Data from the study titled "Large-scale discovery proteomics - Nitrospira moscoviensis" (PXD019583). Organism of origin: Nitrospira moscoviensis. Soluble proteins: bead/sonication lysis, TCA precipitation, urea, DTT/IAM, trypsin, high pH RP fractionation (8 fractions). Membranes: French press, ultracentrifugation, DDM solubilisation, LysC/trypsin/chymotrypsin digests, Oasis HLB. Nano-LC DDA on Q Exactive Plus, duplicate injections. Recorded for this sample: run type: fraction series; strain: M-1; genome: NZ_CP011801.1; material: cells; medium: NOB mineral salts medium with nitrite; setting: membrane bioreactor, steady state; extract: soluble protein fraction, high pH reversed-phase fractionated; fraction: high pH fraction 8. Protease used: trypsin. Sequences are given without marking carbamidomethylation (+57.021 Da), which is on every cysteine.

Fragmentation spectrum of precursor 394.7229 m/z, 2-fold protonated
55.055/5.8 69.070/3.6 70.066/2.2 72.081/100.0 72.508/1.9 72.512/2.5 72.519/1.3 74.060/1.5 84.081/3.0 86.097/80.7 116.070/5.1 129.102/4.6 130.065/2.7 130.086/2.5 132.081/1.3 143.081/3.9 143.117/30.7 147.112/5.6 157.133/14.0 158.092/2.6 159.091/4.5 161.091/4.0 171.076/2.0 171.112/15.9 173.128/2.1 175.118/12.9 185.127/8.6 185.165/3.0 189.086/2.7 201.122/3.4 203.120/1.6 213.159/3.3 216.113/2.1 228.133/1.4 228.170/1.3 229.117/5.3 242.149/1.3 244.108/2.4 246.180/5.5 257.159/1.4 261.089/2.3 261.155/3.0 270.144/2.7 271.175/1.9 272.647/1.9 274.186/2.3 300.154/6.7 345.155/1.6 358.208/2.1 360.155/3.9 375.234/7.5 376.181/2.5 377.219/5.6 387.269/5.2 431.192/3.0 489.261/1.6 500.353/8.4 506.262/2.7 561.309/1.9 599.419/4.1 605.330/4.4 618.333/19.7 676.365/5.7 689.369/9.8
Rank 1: VAGWTVR
Estimated confidence: confident, 99%
Alternatives: -
Calculated monoisotopic mass: 787.4341 Da | Error: -3.6 ppm | Explained intensity: 48% | Bonds covered: 6 of 6 | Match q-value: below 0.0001 | Protein: Ribonuclease VapC (vapC, A0A0K2GGQ0) | Taxon: Nitrospira moscoviensis | Measured neutral mass: 787.431 Da | Order taken from the database: none
Annotated peaks: 72.081 immonium V, 74.060 immonium T, 143.117 a2, 158.092 y1-NH3, 159.091 immonium W, 171.112 b2, 173.128 TV-CO internal, 175.118 y1, 201.122 TV internal, 216.113 GW-CO internal, 228.133 b3, 244.108 GW internal, 257.159 y2-NH3, 272.647 y4-NH3++, 274.186 y2, 345.155 GWT internal, 358.208 y3-NH3, 375.234 y3, 561.309 y4, 618.333 y5, 689.369 y6
Likely also present: IAVEMVK, charge 2, m/z 395.23; its peaks: 147.112 y1, 185.127 b2, 246.180 y2, 377.219 y3, 506.262 y4, 605.330 y5, 676.365 y6